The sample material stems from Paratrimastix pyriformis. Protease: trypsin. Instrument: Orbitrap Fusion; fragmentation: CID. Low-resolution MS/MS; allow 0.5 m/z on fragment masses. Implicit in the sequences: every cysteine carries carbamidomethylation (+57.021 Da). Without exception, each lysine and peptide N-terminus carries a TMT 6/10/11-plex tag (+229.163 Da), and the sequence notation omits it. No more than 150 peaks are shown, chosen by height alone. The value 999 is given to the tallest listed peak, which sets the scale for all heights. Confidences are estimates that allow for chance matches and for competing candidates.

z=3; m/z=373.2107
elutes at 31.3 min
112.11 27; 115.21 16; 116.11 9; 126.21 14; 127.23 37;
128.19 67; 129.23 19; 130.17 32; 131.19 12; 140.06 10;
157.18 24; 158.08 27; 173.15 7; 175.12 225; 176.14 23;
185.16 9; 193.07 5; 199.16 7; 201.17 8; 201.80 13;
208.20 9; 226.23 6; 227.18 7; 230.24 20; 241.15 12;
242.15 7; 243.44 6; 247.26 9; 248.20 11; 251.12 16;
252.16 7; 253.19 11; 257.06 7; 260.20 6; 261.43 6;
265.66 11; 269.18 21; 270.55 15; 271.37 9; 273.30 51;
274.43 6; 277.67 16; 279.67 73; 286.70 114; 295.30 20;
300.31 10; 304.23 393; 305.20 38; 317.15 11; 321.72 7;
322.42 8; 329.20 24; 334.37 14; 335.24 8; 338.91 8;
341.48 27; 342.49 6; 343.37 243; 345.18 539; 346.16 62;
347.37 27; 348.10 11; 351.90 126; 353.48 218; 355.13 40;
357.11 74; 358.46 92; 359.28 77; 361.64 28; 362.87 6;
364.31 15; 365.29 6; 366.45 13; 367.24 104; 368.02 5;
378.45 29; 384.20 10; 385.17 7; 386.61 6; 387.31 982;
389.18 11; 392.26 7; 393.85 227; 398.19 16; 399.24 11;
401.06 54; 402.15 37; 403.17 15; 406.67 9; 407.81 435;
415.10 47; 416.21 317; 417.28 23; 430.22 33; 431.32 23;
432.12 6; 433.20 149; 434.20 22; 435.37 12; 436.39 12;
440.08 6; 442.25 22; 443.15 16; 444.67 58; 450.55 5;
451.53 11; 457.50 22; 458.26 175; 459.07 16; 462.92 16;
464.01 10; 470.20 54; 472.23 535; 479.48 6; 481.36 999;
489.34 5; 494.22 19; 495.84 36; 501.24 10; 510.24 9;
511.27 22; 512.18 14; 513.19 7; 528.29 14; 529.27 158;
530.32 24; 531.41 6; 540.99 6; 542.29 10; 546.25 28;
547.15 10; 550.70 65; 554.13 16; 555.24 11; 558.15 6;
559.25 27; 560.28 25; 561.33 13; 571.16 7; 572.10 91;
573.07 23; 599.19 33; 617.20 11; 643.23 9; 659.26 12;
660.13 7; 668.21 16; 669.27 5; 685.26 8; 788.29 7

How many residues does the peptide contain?
7 residues.

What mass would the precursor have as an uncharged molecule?
The expression (m/z − 1.00728) × 3 evaluates to 1116.610 Da.

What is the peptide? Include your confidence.
DRALEER
Conf.: 90%
Next best: DALREER (confidence 5%)

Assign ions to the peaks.
y1 (175.12), y2 (304.23), y3 (433.20), y4 (546.25), y6²⁺ (387.31), b1 (345.18), b3²⁺ (286.70), b4²⁺ (343.37), b5²⁺ (407.81), b6²⁺ (472.23), y1-NH3 (158.08), y3-NH3 (416.21), y4-NH3 (529.27), prec-H2O³⁺ (367.24), y3-NH3 isotope (417.28), y3 isotope (434.20), y4-NH3 isotope (530.32), y4 isotope (547.15)